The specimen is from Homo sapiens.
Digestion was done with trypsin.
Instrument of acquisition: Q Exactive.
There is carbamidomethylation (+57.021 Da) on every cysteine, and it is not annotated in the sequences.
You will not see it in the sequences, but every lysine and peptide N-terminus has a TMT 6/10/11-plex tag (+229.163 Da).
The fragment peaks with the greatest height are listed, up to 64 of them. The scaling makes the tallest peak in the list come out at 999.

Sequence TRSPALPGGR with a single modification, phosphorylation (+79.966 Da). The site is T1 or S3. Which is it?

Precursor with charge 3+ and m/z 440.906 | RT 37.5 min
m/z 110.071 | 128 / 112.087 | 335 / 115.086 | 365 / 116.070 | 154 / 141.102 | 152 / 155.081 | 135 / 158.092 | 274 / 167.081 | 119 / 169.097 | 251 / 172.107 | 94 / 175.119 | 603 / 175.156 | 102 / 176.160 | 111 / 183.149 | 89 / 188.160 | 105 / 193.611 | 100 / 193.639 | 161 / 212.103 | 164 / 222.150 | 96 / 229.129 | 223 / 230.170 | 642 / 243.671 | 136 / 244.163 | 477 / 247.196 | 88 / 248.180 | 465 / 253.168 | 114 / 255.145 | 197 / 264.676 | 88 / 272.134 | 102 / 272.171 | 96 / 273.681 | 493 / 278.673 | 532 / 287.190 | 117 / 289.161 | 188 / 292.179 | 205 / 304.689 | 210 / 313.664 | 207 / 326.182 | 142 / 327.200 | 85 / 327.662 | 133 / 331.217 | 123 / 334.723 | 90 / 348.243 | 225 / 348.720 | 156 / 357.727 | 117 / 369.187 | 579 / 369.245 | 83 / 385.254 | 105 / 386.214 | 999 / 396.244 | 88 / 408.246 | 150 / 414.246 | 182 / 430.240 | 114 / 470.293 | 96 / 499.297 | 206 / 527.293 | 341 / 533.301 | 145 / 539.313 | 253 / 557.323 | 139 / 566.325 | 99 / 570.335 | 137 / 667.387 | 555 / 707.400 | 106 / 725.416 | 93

The position is S3, as in TRS(ph)PALPGGR. When tested against b2^2 at 244.163 and b1 at 331.217, the placement at S3 holds and the placement at T1 does not.

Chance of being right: 99%
Ions assigned: 175.119: y1 | 289.161: y3 | 386.214: y4 | 193.611: y4^2 | 499.297: y5 | 570.335: y6 | 667.387: y7 | 331.217: b1 | 244.163: b2^2 | 327.662: b3^2 | 158.092: y1-17 | 272.134: y3-17 | 369.187: y4-17 | 470.293: b2-17 | 278.673: b3-98^2 | 327.200: b4-98^2 | 408.246: prec-98^3 | 212.103: int(PGG) | 112.087: immonium R-17 | 230.170: whole tag